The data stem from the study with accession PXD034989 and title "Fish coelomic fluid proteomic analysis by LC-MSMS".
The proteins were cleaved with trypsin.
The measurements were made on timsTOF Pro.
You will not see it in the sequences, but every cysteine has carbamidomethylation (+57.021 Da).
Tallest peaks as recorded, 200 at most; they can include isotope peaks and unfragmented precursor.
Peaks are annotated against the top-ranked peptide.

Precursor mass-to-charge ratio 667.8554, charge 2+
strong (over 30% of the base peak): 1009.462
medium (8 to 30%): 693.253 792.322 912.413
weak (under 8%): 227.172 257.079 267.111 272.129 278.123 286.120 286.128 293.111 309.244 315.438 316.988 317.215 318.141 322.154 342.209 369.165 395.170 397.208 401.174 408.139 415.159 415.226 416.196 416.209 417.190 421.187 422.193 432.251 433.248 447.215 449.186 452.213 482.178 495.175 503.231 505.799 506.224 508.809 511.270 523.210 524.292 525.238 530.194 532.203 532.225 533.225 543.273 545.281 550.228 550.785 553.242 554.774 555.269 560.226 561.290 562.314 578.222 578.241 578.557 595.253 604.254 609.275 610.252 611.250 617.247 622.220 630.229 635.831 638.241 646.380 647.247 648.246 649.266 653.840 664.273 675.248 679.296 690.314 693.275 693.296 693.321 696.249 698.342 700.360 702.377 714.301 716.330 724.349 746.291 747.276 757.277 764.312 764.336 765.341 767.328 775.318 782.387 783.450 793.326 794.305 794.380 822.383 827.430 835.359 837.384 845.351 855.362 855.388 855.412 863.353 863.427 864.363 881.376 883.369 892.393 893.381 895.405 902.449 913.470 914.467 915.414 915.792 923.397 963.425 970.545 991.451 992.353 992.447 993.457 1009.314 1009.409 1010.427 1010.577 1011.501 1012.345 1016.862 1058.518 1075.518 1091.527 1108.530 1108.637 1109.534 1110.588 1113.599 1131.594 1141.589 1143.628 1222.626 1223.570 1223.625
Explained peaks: y(3) at 317.215, y(4) at 432.251, y(5) at 561.290, y(6) at 724.349, y(7) at 855.388, y(8) at 912.413, y(9) at 1009.462, y(10) at 1108.530, y(10)++ at 554.774, b(2) at 227.172, y(5)-H2O at 543.273, y(7)-H2O at 837.384, y(9)-H2O at 991.451, int(PGM) at 286.120, int(YE) at 293.111, int(YED) at 408.139, int(PGMY) at 449.186, int(PGMYED) at 693.253, y(9)-H2O M+1 at 992.447, y(10) M+1 at 1109.534
Shortlist: {"ILVPGMYEDVAK": "99%"}
PTMs: none
Chemical formula: C61H99N13O18S
Calculated monoisotopic mass: 1333.6952 Da
Mass error: +0.8 ppm
Intensity explained: 59%
Bonds covered: 8 of 11
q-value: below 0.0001
Stretches of unproven order: V10-K12